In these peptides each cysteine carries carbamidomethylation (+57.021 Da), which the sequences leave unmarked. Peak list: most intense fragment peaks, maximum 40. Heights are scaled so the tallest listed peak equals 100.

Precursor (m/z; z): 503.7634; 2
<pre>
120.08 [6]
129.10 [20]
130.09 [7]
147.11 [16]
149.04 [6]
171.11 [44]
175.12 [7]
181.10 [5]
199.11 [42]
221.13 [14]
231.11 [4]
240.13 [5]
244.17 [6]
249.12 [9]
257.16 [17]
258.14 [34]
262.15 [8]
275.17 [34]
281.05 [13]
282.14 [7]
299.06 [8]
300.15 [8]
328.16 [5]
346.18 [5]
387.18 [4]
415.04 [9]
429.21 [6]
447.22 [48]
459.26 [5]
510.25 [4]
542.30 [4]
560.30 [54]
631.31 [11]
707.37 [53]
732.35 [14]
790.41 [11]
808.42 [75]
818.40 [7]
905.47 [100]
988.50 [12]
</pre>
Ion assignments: y1 +K 147.11, y2 +Q 275.17, y6 707.37, y7 +T 808.42, y8 +P 905.47, b2 +TP 199.11, b3 +T 300.15, b4 +F 447.22, b5 +I 560.30, b7 +GD 732.35, y1-18 129.10, y1-17 130.09, y2-18 257.16, y2-17 258.14, y7-18 790.41, b2-18 181.10, b3-18 282.14, b4-18 429.21, b5-18 542.30, a2 171.11, TF-28 internal 221.13, TF-18 internal 231.11, TF internal 249.12, PTF-18 internal 328.16, PTF internal 346.18, PTFI internal 459.26, PTFIGD internal 631.31, imm. F 120.08
Candidate: TPTFIGDQK
Confidence in the match: 99%
Close rivals: none in contention
Calculated monoisotopic mass: 1005.5131 Da; Precursor mass error: -0.9 ppm; Matched intensity: 88%; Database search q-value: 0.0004; Observed mass: 1005.512 Da

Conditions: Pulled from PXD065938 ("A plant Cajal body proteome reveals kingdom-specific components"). Sample source (organism): Nicotiana benthamiana. The sample: material: leaf nuclear fractions and isolated Cajal bodies; extract: fluorescence-activated sorted nuclei and particles, crosslink reversed; method: label-free, Orbitrap Exploris 480, top20 HCD; pooled peak list. Proteolytic enzyme: trypsin. Fragment m/z values are singly charged equivalents where a charge could be assigned, and as recorded otherwise.